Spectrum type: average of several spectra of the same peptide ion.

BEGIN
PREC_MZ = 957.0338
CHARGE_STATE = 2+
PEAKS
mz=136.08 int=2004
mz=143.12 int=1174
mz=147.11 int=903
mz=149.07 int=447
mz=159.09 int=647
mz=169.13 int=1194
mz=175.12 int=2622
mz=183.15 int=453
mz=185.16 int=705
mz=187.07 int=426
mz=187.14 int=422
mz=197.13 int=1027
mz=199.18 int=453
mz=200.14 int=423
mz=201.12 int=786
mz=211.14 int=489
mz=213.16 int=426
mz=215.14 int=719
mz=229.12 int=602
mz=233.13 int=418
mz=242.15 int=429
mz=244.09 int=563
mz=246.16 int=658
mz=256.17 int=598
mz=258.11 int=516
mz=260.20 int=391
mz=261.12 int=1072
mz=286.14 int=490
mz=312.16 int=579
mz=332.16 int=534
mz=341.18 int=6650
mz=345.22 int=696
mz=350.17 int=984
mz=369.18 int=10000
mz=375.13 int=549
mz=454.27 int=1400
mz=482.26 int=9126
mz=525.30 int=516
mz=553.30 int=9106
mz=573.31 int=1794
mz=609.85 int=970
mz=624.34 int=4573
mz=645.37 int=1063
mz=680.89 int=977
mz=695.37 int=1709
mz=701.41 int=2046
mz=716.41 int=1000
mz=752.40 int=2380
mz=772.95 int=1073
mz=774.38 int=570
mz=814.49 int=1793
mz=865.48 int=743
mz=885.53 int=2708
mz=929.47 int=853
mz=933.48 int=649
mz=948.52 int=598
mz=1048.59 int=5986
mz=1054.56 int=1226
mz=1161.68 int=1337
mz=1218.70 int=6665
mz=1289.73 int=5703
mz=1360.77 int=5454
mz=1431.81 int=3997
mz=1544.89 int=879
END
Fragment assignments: y1 +R at 175.12, y2 +A at 246.16, y3 +V at 345.22, y5 +NN at 573.31, y6 +K at 701.41, y7 +L at 814.49, y8 +A at 885.53, y9 +Y at 1048.59, y10 +I at 1161.68, y11 +G at 1218.70, y11^2 at 609.85, y12 +A at 1289.73, y12^2 at 645.37, y13 +A at 1360.77, y13^2 at 680.89, y14 +A at 1431.81, y14^2 at 716.41, y15 +L at 1544.89, y15^2 at 772.95, b4 at 369.18, b5 +L at 482.26, b6 +A at 553.30, b7 +A at 624.34, b8 +A at 695.37, b9 +G at 752.40, b10 +I at 865.48, a4 at 341.18, a5 at 454.27, a6 at 525.30, precursor-NH3^2 at 948.52, internal-AGI at 242.15, internal-LAA at 256.17, immonium Y at 136.08
Peptide call: Q[-17.0265]SGILAAAGIYALKNNVAR
Chance of being right: 0.99
Modified residues: cyclisation to pyroglutamate on Q1 | Formula: C85H141N25O25 | Calculated mass: 1912.0530 Da | Bond coverage: 14 of 18 | Order not fixed by the main ion series: Q1-I4

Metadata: Species sampled: Escherichia coli. Fragment ions were generated by HCD.